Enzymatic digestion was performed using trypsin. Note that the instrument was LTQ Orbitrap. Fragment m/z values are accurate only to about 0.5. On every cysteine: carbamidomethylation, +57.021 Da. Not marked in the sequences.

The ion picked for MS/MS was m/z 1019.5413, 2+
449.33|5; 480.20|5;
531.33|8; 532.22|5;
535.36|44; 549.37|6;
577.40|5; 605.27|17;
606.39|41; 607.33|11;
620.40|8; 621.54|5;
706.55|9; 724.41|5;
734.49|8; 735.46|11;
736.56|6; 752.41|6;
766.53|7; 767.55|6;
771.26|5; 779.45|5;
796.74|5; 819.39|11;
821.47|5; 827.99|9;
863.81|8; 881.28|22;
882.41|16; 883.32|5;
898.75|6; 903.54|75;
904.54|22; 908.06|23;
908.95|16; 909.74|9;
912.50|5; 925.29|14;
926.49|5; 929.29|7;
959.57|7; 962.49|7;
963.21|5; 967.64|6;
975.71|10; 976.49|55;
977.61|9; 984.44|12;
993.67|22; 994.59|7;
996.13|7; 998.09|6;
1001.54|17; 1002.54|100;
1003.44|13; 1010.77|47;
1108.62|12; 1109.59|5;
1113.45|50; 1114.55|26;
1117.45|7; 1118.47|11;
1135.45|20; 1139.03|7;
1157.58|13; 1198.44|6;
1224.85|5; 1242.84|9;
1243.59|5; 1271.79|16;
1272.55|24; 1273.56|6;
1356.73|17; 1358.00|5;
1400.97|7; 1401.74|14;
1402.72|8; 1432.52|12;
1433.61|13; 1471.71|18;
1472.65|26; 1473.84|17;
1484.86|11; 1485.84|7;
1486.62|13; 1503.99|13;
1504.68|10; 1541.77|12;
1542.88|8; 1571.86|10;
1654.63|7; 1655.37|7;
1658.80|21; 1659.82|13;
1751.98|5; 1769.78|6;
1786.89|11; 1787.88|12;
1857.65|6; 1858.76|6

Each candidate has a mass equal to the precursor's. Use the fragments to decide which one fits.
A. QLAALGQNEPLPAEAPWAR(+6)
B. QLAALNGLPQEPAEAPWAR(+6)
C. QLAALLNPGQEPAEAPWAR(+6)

The answer is A. b and y ions that find a matching peak: 22 for A, 15 for B and 17 for C.

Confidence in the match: confident, 99%
Fragment annotation: b(5)-NH3 480.20 | y(4) 535.36 | y(5) 606.39 | y(5) isotope 607.33 | y(6) 735.46 | y(6) isotope 736.56 | b(8)-NH3 779.45 | y(15)++ 827.99 | y(8) 903.54 | y(8) isotope 904.54 | prec-H2O++ 1010.77 | y(10) 1113.45 | y(10) isotope 1114.55 | y(11) 1242.84 | y(12) 1356.73 | y(13) 1484.86 | y(14) 1541.77 | y(14) isotope 1542.88 | b(17) 1786.89 | b(17) isotope 1787.88